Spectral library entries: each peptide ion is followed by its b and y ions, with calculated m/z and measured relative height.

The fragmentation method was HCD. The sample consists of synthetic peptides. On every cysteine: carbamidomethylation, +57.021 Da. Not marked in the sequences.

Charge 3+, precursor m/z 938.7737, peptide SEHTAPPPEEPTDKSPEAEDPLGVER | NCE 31
175.119,7 y1
217.082,1 b2
304.162,3 y2
312.143,1 b6^2
354.141,34 b3
360.669,2 b7^2
393.211,1 y7^2
403.230,1 y3
455.188,38 b4
460.251,3 y4
473.717,1 b9^2
493.251,2 y9^2
526.226,53 b5
538.238,1 b10^2
573.336,1 y5
606.299,9 y11^2
623.278,6 b6
649.815,2 y12^2
670.388,100 y6
713.862,5 y13^2
720.331,2 b7
771.376,2 y14^2
785.415,6 y7
802.365,3 b15^2
817.384,1 b8
870.426,10 y16^2
914.458,4 y8
934.947,2 y17^2
946.427,2 b9
985.495,8 y9
1047.995,9 y19^2
1072.966,1 b20^2
1075.469,5 b10
1096.521,29 y20^2
1114.537,3 y10
1145.048,74 y21^2
1172.522,1 b11
1180.566,9 y22^2
1211.590,31 y11
1231.090,4 y23^2
1273.570,1 b12
1298.622,13 y12
1299.620,8 y24^2
1388.596,1 b13
1426.717,7 y13
1516.691,1 b14
1541.744,1 y14
1642.792,1 y15
1739.845,5 y16
1868.887,1 y17

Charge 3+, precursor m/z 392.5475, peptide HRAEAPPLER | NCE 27
147.587,2 b2^2
175.119,9 y1
183.106,1 b3^2
247.627,21 b4^2
257.653,6 y4^2
283.146,30 b5^2
294.167,2 b2
304.162,4 y2
306.179,43 y5^2
331.672,34 b6^2
365.204,1 b3
380.198,4 b7^2
417.246,13 y3
436.741,2 b8^2
494.247,20 b4
501.262,1 b9^2
514.298,100 y4
519.788,4 y9^2
565.284,76 b5
611.351,21 y5
662.337,1 b6
682.388,3 y6
882.468,1 y8

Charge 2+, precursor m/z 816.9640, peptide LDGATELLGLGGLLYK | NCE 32
147.113,11 y1
229.118,15 b2
286.140,32 b3
310.176,21 y2
357.177,6 b4
423.260,17 y3
587.267,23 b6
593.366,14 y5
650.387,42 y6
700.351,11 b7
763.471,13 y7
813.435,4 b8
820.493,100 y8
933.577,56 y9
1046.661,31 y10
1175.703,20 y11
1276.751,23 y12
1404.810,7 y14

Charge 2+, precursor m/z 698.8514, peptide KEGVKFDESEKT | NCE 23
120.066,1 y1
248.160,12 y2
258.145,4 b2
377.203,2 y3
414.235,5 b4
464.235,3 y4
542.330,4 b5
570.283,3 y10^2
575.275,8 b10^2
593.278,8 y5
634.804,16 y11^2
639.322,100 b11^2
689.398,2 b6
708.305,3 y6
804.425,10 b7
855.373,4 y7
933.468,4 b8
983.468,5 y8
1020.500,4 b9
1139.558,6 y10
1149.542,17 b10
1268.600,3 y11

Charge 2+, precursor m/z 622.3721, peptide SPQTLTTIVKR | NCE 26
175.119,28 y1
185.092,22 b2
303.214,7 y2
313.151,13 b3
402.282,10 y3
414.198,30 b4
515.366,8 y4
527.282,21 b5
530.330,54 y9^2
578.856,71 y10^2
616.414,29 y5
628.330,9 b6
717.462,100 y6
729.378,4 b7
830.546,52 y7
842.462,5 b8
931.594,86 y8
1059.652,38 y9

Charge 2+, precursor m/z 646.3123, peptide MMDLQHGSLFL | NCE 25
132.102,20 y1
263.088,16 b2
279.170,70 y2
378.115,15 b3
392.254,4 y3
450.689,5 b8^2
507.231,15 b9^2
580.765,17 b10^2
673.367,9 y6
756.317,6 b6
801.425,4 y7
813.338,3 b7
900.370,26 b8
914.509,11 y8
1013.454,100 b9
1029.536,73 y9
1160.523,46 b10

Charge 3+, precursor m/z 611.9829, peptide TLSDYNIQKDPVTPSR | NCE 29
175.119,14 y1
215.139,28 b2
328.690,7 y6^2
359.204,14 y3
460.251,13 y4
589.788,7 b10^2
627.844,5 y11^2
656.373,45 y6
709.375,15 y12^2
766.889,10 y13^2
771.400,13 y7
786.899,4 b14^2
810.405,100 y14^2
866.947,5 y15^2
899.495,10 y8

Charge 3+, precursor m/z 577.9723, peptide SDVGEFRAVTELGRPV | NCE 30
118.086,1 y1
186.124,1 y3^2
203.066,18 b2
215.139,4 y2
271.176,1 y5^2
302.135,4 b3
359.156,1 b4
371.240,1 y3
386.222,1 y7^2
396.188,1 b7^2
428.262,14 y4
431.706,1 b8^2
481.241,1 b9^2
488.199,1 b5
531.764,1 b10^2
541.346,11 y5
549.325,2 y10^2
596.286,1 b11^2
622.859,20 y11^2
670.388,6 y6
687.380,11 y12^2
715.891,100 y13^2
765.425,37 y14^2
771.436,12 y7
791.368,1 b7
822.939,4 y15^2
862.405,4 b8
870.504,1 y8
941.541,1 y9
961.474,2 b9
1062.521,1 b10
1191.564,2 b11

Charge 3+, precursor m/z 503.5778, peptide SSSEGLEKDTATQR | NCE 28
175.071,19 b2
175.119,2 y1
202.616,1 y3^2
262.103,1 b3
288.659,1 y5^2
303.178,2 y2
404.225,8 y3
410.220,3 y7^2
467.212,1 b9^2
474.741,4 y8^2
475.262,9 y4
517.735,1 b10^2
531.283,4 y9^2
553.254,1 b11^2
559.794,42 y10^2
561.251,1 b6
576.310,5 y5
624.315,20 y11^2
667.831,100 y12^2
691.337,9 y6
711.347,23 y13^2
819.432,3 y7
948.474,2 y8

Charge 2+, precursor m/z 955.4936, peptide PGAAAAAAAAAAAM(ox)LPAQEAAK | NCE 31
147.113,3 y1
155.081,10 b2
218.150,7 y2
226.119,39 b3
289.187,9 y3
297.156,63 b4
368.193,59 b5
418.230,12 y4
439.230,73 b6
510.267,73 b7
546.288,7 y5
581.304,59 b8
617.325,3 y6
652.341,44 b9
714.378,100 y7
723.378,32 b10
794.416,28 b11
827.462,21 y8
865.453,13 b12
936.490,9 b13
974.498,15 y9
1045.535,29 y10
1083.525,6 b14
1116.572,36 y11
1187.609,33 y12
1196.609,10 b15
1258.646,35 y13
1329.683,34 y14
1400.720,32 y15
1471.757,22 y16
1542.794,13 y17
1613.832,7 y18

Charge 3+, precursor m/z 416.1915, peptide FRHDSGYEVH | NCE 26
156.077,100 y1
221.121,12 b3^2
255.145,26 y2
274.129,4 y4^2
278.635,58 b4^2
304.177,10 b2
322.151,38 b5^2
346.156,4 y6^2
350.662,17 b6^2
384.188,12 y3
403.669,2 y7^2
432.193,16 b7^2
441.236,19 b3
472.199,6 y8^2
496.715,56 b8^2
546.249,17 b9^2
547.251,17 y4
550.249,8 y9^2
556.263,11 b4
604.273,34 y5
643.295,4 b5
691.305,21 y6
700.316,14 b6
806.332,4 y7
863.379,8 b7
992.422,16 b8

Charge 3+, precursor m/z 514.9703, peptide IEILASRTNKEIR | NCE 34
175.119,21 y1
243.134,43 b2
288.203,21 y2
356.218,5 b3
417.246,1 y3
458.770,1 y7^2
502.286,7 y8^2
537.804,34 y9^2
545.341,1 y4
563.833,2 b10^2
594.346,63 y10^2
650.888,100 y11^2
659.383,1 y5
715.410,57 y12^2
760.431,1 y6
884.520,1 b8
1126.658,1 b10